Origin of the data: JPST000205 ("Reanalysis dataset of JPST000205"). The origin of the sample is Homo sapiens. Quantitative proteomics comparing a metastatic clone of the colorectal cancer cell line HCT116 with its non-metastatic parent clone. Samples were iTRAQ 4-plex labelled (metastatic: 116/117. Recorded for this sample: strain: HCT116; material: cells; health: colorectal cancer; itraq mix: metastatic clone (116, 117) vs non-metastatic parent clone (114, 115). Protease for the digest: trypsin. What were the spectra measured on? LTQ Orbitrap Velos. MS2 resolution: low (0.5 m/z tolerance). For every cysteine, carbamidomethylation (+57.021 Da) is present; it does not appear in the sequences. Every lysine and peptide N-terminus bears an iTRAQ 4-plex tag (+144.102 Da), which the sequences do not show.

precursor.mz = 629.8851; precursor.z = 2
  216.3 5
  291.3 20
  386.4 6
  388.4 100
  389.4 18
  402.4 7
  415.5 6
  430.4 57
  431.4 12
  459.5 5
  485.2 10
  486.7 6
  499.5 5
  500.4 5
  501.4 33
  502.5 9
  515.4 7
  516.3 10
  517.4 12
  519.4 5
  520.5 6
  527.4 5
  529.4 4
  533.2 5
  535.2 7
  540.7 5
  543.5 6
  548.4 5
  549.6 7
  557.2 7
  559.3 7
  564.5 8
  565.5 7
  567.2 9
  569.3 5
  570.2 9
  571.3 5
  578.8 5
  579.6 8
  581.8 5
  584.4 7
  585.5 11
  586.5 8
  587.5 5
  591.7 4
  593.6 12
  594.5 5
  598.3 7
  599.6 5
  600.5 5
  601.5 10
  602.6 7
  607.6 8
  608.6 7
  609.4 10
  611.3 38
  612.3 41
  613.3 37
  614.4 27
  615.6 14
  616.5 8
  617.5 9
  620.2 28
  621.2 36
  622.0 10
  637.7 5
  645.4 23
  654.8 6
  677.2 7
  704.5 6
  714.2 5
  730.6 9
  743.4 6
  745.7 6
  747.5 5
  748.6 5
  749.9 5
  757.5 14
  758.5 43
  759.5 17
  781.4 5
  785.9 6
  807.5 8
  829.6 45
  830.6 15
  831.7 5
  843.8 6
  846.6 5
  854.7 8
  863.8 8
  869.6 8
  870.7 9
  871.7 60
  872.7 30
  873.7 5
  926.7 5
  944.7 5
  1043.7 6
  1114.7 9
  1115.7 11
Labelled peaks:
ion	m/z
y1	291.3
y2	388.4
y3	501.4
y6	829.6
y7	944.7
y8	1043.7
b1	216.3
b3	430.4
b4	517.4
b5	645.4
b6	758.5
b7	871.7
y7-H2O	926.7
a3	402.4
a5	617.5
precursor-H2O 2+	621.2
y2 M+1	389.4
b3 M+1	431.4
y3 M+1	502.5
b6 M+1	759.5
y6 M+1	830.6
b7 M+1	872.7
Possible sequences:
* AVDSQILPK (near certain, 99%)
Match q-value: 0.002
Protein: Large ribosomal subunit protein eL6 (RPL6, Q02878)
Protein positions: 252-260
Organism: Homo sapiens